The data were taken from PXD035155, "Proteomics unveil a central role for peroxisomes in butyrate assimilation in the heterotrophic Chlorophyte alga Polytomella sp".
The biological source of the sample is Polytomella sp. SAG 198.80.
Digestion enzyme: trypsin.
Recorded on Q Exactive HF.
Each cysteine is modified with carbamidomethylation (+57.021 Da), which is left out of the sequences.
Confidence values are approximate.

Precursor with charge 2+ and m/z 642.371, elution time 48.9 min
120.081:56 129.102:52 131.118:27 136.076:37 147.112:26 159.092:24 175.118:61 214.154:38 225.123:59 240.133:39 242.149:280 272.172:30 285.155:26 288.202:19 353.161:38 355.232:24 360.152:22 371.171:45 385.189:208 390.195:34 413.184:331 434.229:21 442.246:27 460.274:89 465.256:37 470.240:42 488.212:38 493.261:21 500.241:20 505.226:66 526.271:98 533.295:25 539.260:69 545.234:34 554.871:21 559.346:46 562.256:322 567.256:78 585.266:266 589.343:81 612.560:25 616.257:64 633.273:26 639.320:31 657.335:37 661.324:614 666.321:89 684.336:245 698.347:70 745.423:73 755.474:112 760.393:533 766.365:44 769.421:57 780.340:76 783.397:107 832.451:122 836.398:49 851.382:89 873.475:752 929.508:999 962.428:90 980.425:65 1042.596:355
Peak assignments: y1-H2O at 129.102, y1 at 147.112, imm(W) at 159.092, a2 at 214.154, b2-NH3 at 225.123, b2 at 242.149, internal PSW-H2O at 353.161, b3 at 355.232, internal PSW at 371.171, y4 at 460.274, y8(2+) at 465.256, internal PSWV at 470.240, internal SWVD at 488.212, y5 at 559.346, internal PSWVD at 585.266, internal PSWVDV at 684.336, y6 at 745.423, y7 at 832.451, y8 at 929.508, y9 at 1042.596
Leading candidate: IQLPSWVDVVK, 0.99
Chemical formula: C61H98N14O16 | Calculated monoisotopic mass: 1282.7285 Da | Explained intensity: 38% | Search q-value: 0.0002